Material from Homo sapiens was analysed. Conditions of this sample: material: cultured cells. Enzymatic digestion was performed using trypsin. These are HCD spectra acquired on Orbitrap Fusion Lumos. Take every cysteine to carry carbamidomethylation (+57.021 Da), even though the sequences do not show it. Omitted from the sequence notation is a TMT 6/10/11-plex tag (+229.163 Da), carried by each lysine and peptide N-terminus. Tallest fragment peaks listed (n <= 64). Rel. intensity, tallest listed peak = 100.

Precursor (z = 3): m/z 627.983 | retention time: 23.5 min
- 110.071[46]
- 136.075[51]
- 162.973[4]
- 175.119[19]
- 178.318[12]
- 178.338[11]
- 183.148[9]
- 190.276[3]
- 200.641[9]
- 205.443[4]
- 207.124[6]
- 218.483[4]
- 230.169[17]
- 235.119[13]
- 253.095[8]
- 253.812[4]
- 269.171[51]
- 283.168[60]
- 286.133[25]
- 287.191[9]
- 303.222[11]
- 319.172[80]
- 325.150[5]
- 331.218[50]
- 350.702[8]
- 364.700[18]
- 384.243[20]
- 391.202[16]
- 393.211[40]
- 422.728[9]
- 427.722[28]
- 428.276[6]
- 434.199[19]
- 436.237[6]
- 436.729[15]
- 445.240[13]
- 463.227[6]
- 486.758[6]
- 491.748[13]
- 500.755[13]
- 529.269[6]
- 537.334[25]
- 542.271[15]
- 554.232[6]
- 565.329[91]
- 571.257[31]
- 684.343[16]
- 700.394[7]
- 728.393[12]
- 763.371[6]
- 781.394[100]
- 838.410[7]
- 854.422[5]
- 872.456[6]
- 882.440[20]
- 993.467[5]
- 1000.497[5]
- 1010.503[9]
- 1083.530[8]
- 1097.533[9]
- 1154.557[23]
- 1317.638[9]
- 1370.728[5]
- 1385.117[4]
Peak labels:
- y1, 175.119
- y3, 319.172
- y4, 434.199
- y5, 571.257
- y5 2+, 286.133
- y6, 684.343
- y7, 781.394
- y7 2+, 391.202
- y8, 882.440
- y9, 1010.503
- y10, 1097.533
- y11, 1154.557
- b1, 331.218
- b3, 565.329
- b3 2+, 283.168
- b4, 728.393
- b4 2+, 364.700
- b5 2+, 393.211
- b6 2+, 436.729
- b7, 1000.497
- b7 2+, 500.755
- b14 2+, 854.422
- y5-NH3, 554.232
- y9-NH3, 993.467
- b6-H2O 2+, 427.722
- b7-H2O 2+, 491.748
- b8-H2O 2+, 542.271
- a1, 303.222
- a3, 537.334
- a4, 700.394
- int PH-CO, 207.124
- int PH, 235.119
- int HD, 253.095
- int PLHD, 463.227
- immonium H, 110.071
- immonium Y, 136.075
- whole tag, 230.169
Candidate: TPHYGSQTPLHDGSR - 99%
Formula: C78[13C]4H125N24[15N]O26; Explained intensity: 79%; Backbone bonds with an ion: 12 of 14; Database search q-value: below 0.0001; From protein: Transcription elongation factor SPT5 (SUPT5H, O00267); Precursor neutral mass: 1880.927 Da; Order not fixed by the main ion series: P2-H3, G13-S14